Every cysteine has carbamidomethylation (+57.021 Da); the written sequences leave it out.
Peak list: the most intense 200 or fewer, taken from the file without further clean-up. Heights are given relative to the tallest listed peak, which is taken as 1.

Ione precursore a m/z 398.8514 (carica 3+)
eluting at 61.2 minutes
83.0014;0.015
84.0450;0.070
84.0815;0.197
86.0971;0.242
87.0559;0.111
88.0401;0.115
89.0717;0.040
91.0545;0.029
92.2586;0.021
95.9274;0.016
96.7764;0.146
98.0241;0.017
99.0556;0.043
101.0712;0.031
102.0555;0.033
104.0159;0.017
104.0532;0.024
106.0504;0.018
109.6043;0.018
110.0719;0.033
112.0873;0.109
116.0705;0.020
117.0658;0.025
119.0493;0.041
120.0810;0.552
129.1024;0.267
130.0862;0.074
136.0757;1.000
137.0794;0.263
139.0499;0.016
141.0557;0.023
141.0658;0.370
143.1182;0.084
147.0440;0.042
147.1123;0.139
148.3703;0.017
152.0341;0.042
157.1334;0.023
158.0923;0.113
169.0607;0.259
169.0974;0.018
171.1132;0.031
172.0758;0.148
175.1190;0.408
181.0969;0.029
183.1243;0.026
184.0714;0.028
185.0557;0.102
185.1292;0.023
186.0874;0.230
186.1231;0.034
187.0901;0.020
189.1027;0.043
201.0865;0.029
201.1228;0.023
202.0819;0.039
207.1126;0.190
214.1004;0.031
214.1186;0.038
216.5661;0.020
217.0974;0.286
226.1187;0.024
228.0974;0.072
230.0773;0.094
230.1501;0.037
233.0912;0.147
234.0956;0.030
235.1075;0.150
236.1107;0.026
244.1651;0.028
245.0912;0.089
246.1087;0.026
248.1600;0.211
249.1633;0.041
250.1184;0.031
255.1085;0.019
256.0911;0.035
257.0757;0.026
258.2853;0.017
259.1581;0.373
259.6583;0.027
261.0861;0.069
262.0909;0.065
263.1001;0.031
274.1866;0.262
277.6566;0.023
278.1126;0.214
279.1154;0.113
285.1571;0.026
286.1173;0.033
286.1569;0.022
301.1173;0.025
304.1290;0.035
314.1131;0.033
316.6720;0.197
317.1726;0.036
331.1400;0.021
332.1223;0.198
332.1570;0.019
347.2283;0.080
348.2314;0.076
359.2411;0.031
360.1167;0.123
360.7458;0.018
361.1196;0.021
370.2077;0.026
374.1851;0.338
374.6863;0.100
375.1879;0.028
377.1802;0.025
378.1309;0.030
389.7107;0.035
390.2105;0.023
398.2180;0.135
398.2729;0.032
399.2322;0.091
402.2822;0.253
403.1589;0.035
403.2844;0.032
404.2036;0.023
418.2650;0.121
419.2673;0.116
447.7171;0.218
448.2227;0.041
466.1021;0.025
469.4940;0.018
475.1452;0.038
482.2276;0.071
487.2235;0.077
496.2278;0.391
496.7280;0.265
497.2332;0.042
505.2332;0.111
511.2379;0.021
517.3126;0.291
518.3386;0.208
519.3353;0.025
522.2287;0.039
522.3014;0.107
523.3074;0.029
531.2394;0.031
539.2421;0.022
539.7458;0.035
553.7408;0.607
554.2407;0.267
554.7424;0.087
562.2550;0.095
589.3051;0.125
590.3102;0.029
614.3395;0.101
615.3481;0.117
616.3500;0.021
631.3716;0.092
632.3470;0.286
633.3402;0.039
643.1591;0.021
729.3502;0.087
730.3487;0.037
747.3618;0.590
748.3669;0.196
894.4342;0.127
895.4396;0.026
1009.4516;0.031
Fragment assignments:
175.12	y1 +R
274.19	y2 +V
402.28	y3 +K
517.31	y4 +D
259.16	y4²⁺
316.67	y5²⁺ +D
747.36	y6 +D
374.19	y6²⁺
894.43	y7 +F
447.72	y7²⁺
1009.45	y8 +S(+27.99)
505.23	y8²⁺
562.26	y9²⁺ +N
186.09	b2 +AN
301.12	b3 +S(+27.99)
729.35	y6-H2O
496.23	y8-H2O²⁺
553.74	y9-NH3²⁺
169.06	b2-NH3
158.09	a2
202.08	int. NS(+27.99)-CO
230.08	int. NS(+27.99)
360.12	int. S(+27.99)FD-H2O
378.13	int. S(+27.99)FD
84.08	imm(K-NH3)
87.06	imm(N)
88.04	imm(D)
112.09	imm(R-NH3)
120.08	imm(F)
187.09	b2+i
259.66	y4²⁺+i
317.17	y5²⁺+i
361.12	int. S(+27.99)FD-H2O+i
374.69	y6²⁺+i
375.19	y6²⁺+2i
403.28	y3+i
448.22	y7²⁺+i
496.73	y8-H2O²⁺+i
497.23	y8-H2O²⁺+2i
554.24	y9-NH3²⁺+i
554.74	y9-NH3²⁺+2i
730.35	y6-H2O+i
748.37	y6+i
895.44	y7+i
Assignment: ANS(+27.99)FDDDKVR
Certainty: very likely
Next best: -
Modifications: formylation on S3 | Calculated monoisotopic mass: 1193.5313 Da | Error: +0.9 ppm | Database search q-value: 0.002 | Residues whose order the peaks leave open: none

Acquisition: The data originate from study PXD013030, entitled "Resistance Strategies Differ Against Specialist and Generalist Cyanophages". Sample conditions: organism: Synechococcus; treatment: cyanophage infection. Proteolytic enzyme: trypsin. The instrument was Q Exactive, and the fragmentation method was HCD.